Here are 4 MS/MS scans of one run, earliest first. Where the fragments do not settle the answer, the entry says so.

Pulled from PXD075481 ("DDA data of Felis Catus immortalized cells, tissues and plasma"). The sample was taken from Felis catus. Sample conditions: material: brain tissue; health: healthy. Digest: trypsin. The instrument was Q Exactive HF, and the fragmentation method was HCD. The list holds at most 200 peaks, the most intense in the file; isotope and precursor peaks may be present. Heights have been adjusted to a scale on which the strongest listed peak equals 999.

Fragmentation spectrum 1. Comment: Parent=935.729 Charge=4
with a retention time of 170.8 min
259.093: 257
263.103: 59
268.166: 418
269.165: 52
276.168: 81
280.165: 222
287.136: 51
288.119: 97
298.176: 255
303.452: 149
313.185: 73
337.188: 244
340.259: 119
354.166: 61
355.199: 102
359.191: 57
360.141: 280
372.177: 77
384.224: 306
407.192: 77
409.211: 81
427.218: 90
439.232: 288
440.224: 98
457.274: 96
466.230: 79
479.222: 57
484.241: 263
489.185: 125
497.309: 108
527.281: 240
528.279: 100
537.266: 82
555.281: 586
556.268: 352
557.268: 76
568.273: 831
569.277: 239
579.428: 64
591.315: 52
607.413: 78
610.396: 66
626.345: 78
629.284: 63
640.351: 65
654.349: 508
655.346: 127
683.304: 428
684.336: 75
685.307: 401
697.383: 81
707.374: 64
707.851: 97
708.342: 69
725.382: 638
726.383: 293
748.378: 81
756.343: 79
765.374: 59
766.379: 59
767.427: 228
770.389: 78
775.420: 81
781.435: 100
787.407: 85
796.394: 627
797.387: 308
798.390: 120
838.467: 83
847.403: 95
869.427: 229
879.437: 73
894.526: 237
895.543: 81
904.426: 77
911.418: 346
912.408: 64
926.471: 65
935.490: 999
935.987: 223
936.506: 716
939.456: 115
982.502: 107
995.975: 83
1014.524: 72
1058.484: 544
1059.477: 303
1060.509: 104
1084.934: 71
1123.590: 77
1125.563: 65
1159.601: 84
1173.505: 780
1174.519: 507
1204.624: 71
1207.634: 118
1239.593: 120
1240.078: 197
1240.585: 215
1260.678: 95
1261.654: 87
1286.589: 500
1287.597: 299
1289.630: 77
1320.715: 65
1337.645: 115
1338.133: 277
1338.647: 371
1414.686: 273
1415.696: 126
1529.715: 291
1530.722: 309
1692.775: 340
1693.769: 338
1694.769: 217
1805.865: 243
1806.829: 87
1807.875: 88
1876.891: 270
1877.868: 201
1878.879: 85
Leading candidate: ILIPGISEAVAPVTEEELALYDKIDFDLDEYTR via the M+2 peak, 99%
Monoisotopic mass: 3736.8975 Da | Organism: Felis catus | Residues the ladder does not order: P4-I6, S7-A9, V10-A11, P12-V13, T14-L18, T32-R33
Explained peaks:
m/z 268.17: internal IPG
m/z 276.17: y2
m/z 280.17: internal PVT-H2O
m/z 288.12: internal SEA
m/z 298.18: internal PVT
m/z 340.26: b3
m/z 354.17: internal EEL-H2O
m/z 355.20: internal PGIS
m/z 360.14: internal TEE
m/z 372.18: internal EEL
m/z 407.19: internal YDK
m/z 427.22: internal PVTE
m/z 439.23: y3
m/z 484.24: internal PGISE
m/z 489.19: internal TEEE
m/z 555.28: internal PGISEA
m/z 568.27: y4
m/z 569.28: y4 isotope
m/z 579.43: a6
m/z 607.41: b6
m/z 683.30: y5
m/z 685.31: internal PVTEEE
m/z 707.85: y11++
m/z 756.34: y12-H2O++
m/z 765.37: y12++
m/z 796.39: y6
m/z 894.53: b9
m/z 911.42: y7
m/z 1058.48: y8
m/z 1173.51: y9
m/z 1239.59: y20++
m/z 1286.59: y10
m/z 1287.60: y10 isotope
m/z 1337.65: y22++
m/z 1414.69: y11
m/z 1415.70: y11 isotope
m/z 1529.72: y12
m/z 1530.72: y12 isotope
m/z 1692.78: y13
m/z 1693.77: y13 isotope
m/z 1694.77: y13 2nd isotope
m/z 1805.87: y14
m/z 1876.89: y15

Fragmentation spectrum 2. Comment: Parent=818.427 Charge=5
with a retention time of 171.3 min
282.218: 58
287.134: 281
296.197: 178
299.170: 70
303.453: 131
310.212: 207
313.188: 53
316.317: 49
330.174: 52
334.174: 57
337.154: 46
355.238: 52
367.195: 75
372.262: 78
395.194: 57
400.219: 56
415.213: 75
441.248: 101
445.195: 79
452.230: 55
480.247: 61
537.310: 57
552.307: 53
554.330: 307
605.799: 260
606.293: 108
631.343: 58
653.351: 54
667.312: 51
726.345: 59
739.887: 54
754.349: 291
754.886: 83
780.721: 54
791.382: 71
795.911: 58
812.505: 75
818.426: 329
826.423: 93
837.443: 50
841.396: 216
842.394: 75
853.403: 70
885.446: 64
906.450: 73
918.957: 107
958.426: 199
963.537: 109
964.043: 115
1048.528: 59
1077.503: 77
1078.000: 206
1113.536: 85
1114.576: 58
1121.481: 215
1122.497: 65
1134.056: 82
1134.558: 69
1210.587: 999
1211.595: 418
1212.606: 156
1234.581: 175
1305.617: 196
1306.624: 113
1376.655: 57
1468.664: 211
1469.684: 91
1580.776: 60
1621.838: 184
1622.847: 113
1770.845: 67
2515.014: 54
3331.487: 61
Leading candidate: AVAQALPEGLTVEDILSLLGMENAANQKPPYVSSQYNR via the M+1 peak, 85% / other, 15%
Monoisotopic mass: 4086.0732 Da | Organism: Felis catus | Residues the ladder does not order: A1-A5, P7-G9, L10-L18, G20-E22, N23-A24, N26-K28, P30-Y31, S34-Q35, Y36-R38
Explained peaks:
m/z 299.17: internal VAQ
m/z 313.19: internal QAL
m/z 441.25: b5
m/z 445.20: internal TVED
m/z 452.23: y3
m/z 537.31: b6-NH3
m/z 554.33: b6
m/z 605.80: y10++
m/z 667.31: y5
m/z 754.35: y6
m/z 826.42: y14++
m/z 837.44: b9
m/z 853.40: y7
m/z 918.96: y16++
m/z 1077.50: y19++
m/z 1078.00: y19++ isotope
m/z 1113.54: y9
m/z 1134.06: y20++
m/z 1134.56: y20++ isotope
m/z 1210.59: y10
m/z 1211.60: y10 isotope
m/z 1212.61: y10 2nd isotope
m/z 1580.78: y13

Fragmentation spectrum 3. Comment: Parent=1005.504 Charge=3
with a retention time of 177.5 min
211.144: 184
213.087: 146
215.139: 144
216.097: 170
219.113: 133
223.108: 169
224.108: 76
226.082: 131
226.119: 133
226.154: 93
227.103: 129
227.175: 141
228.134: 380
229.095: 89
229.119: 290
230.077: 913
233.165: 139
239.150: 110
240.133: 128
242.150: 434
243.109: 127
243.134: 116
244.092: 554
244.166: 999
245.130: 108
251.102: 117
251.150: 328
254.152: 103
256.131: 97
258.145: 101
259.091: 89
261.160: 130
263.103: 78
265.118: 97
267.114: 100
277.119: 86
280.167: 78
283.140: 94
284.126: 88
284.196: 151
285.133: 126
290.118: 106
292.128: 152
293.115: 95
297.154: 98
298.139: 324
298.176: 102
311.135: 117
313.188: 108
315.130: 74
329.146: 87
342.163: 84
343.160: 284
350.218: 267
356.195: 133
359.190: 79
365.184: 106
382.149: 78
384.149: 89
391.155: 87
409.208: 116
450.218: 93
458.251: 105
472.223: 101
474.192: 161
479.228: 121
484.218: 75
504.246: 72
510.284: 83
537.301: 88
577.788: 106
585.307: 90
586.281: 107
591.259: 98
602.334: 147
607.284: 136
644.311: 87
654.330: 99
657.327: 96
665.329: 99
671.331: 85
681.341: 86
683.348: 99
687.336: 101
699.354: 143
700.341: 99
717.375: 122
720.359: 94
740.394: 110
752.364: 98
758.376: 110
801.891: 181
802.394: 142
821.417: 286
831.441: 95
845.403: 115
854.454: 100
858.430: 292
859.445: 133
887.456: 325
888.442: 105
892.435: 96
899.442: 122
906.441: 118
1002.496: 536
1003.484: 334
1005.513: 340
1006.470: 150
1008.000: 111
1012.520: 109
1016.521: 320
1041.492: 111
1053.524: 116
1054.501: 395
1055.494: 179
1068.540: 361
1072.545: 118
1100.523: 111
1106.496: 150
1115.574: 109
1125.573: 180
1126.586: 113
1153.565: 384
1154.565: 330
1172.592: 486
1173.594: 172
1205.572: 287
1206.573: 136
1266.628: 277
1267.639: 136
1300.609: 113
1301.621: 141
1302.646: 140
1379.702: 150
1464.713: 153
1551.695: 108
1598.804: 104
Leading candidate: EAQKELEALIQNLDNVVEDC(+57.02)MLVDPK via the M+1 peak, 25% / EAQKELEALIQN(+0.98)LDNVVEDC(+57.02)MLVDPK, 10% / EAQKELEALIQNLDN(+0.98)VVEDC(+57.02)MLVDPK, 5% / other, 60%
Explained peaks (best match):
m/z 226.15: y2-H2O
m/z 229.12: b4++
m/z 244.17: y2
m/z 285.13: b5-NH3++
m/z 311.14: b3-H2O
m/z 329.15: b3
m/z 342.16: y3-NH3
m/z 359.19: y3
m/z 450.22: b8++
m/z 458.25: y4
m/z 586.28: b5
m/z 644.31: y11-NH3++
m/z 681.34: b6-H2O
m/z 699.35: b6
m/z 845.40: y7-NH3
m/z 899.44: b8
m/z 1012.52: b9
m/z 1106.50: y9
m/z 1205.57: y10
m/z 1206.57: y10 isotope

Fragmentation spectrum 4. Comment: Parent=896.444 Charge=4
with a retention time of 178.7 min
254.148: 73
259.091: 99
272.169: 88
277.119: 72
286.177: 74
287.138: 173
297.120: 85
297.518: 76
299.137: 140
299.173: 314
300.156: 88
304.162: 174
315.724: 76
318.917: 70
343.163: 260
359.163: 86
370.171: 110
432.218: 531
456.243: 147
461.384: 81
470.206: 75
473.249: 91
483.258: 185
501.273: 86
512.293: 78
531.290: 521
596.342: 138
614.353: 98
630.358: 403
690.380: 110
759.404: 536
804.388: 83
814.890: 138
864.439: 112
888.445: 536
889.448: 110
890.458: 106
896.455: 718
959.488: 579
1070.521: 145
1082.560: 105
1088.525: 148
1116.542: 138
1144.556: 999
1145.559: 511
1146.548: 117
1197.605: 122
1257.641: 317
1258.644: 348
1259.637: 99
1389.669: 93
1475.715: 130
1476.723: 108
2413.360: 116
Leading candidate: ASGATILSTLANLEGEETFEASMLGQAEEVVQER via the M+2 peak, 75% / ASGATILSTLAN(+0.98)LEGEETFEASMLGQAEEVVQER via the M+1 peak, 15%
Organism: Felis catus
Explained peaks (best match):
m/z 277.12: internal FE
m/z 286.18: internal ATI
m/z 287.14: b4
m/z 299.17: internal LAN
m/z 300.16: internal LEG
m/z 304.16: y2
m/z 370.17: b5-H2O
m/z 432.22: y3
m/z 456.24: internal EVVQ
m/z 483.26: b6-H2O
m/z 501.27: b6
m/z 531.29: y4
m/z 596.34: b7-H2O
m/z 614.35: b7
m/z 630.36: y5
m/z 759.40: y6
m/z 888.45: y7
m/z 889.45: y7 isotope
m/z 890.46: y7 2nd isotope
m/z 959.49: y8
m/z 1070.52: y9-NH3
m/z 1144.56: y10
m/z 1145.56: y10 isotope
m/z 1257.64: y11
m/z 1258.64: y11 isotope
m/z 1259.64: y11 2nd isotope
m/z 1475.72: y13
m/z 1476.72: y13 isotope